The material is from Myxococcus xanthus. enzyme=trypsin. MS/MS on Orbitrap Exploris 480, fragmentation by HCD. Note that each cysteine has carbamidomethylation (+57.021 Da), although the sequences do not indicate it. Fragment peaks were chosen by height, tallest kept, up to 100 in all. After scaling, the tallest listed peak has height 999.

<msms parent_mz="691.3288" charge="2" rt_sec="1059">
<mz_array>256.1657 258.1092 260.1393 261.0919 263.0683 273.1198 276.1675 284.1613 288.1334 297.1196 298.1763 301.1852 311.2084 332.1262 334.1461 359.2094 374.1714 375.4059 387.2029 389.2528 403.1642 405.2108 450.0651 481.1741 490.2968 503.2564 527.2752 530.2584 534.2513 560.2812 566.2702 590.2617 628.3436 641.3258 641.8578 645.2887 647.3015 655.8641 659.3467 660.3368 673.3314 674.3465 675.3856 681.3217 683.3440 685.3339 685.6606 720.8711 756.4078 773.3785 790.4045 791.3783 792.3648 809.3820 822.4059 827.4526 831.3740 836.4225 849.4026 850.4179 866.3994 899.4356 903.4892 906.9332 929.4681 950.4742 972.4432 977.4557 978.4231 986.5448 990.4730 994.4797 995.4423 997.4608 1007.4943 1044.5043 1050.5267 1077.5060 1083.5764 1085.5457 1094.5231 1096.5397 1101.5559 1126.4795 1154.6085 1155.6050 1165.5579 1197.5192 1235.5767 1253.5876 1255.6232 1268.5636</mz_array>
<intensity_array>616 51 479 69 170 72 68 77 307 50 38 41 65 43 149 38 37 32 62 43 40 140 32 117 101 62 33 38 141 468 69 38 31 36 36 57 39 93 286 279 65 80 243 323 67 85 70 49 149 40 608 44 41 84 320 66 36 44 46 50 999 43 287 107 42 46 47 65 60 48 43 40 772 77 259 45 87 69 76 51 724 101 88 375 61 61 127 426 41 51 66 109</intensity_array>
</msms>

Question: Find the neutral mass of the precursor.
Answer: Taking the proton mass 1.00728 off the m/z and then multiplying by 2 gives 1380.643 Da.

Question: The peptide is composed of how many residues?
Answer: The peptide is 12 residues long.

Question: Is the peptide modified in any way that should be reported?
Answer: No, none to report.

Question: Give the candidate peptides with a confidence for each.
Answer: LAAMEGQFETER - 90%

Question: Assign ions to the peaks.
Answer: 405.2108 y3 +TER, 534.2513 y4 +E, 681.3217 y5 +F, 809.3820 y6 +Q, 866.3994 y7 +G, 995.4423 y8 +E, 1126.4795 y9 +M, 1197.5192 y10 +A, 1268.5636 y11 +A, 256.1657 b3 +LAA, 387.2029 b4 +M, 977.4557 b9, 791.3783 y6-H2O, 792.3648 y6-NH3, 978.4231 y8-NH3, 590.2617 y10-H2O²⁺, 831.3740 b8-NH3, 359.2094 a4, 332.1262 internal AME, 403.1642 internal AAME

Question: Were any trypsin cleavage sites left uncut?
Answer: Zero missed sites.

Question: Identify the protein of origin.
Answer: Cytochrome BD ubiquinol oxidase subunit I (BHS09_34655, A0AAE6G676), residues 251 to 262 (shared; other genes: 1).